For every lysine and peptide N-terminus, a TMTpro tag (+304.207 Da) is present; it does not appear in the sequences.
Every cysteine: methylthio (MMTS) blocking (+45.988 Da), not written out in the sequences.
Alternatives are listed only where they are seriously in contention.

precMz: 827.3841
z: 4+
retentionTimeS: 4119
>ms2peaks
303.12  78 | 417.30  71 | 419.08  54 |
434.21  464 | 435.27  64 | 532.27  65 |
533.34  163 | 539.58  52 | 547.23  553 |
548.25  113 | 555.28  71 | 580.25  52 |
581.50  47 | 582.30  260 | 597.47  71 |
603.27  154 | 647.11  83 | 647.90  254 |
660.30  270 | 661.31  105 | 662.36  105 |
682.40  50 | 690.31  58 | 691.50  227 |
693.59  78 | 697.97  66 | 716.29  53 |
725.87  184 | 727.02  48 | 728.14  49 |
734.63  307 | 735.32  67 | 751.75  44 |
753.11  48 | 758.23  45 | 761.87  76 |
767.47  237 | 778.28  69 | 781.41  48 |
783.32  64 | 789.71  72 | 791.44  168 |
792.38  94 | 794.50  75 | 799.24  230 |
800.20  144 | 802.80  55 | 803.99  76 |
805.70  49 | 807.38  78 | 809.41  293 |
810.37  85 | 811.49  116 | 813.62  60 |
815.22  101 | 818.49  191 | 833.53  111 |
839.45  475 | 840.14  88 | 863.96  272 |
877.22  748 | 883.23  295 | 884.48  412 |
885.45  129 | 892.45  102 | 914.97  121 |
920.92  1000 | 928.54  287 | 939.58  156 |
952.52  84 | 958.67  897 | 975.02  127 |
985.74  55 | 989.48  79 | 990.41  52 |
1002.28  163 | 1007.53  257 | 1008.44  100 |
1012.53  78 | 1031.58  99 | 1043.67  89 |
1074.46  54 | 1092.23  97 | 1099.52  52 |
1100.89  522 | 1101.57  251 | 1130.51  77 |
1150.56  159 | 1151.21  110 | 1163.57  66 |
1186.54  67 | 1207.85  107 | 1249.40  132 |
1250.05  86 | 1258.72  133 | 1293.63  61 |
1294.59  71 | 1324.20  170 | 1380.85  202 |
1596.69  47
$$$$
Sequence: QKDEDDEEEEDDDVDTMLIMQR
Confidence: 99%
Modified residues: only the fixed ones; Molecular formula: C122[13C]14H218N30[15N]4O56S2; Calculated monoisotopic mass: 3305.5048 Da; Precursor mass error: +0.7 ppm; Matched intensity: 36%; Protein: Afadin (AFDN, P55196); Order not fixed by the main ion series: K2-E4, D5-E9, Q21-R22
Peak annotations:
y21+++: 958.67
y4: 547.23
b13++: 1100.89
y3: 434.21
b7++ or b13+++: 734.63
b10++: 928.54
b9++: 863.96
y5: 660.30
y8: 1007.53
b18++: 1380.85
b17++: 1324.20
y6: 791.44
b14++: 1150.56
b16++: 1258.72
y4 isotope: 548.25
y5 isotope: 661.31
y7: 892.45
y8 isotope: 1008.44
y6 isotope: 792.38
b12++: 1043.67
a3: 952.52
y8-H2O: 989.48
y2: 303.12
b4++: 555.28
y3 isotope: 435.27
y18++: 1099.52

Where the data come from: The biological material was derived from Homo sapiens. The sample: strain: neuroblastoma cell line expressing inducible ALK-BirA*; material: cells; extract: streptavidin pull-down of biotinylated proteins. For digestion, trypsin was used. Fragmentation: CID; instrument: Orbitrap Fusion Lumos. Fragment m/z values are accurate only to about 0.5.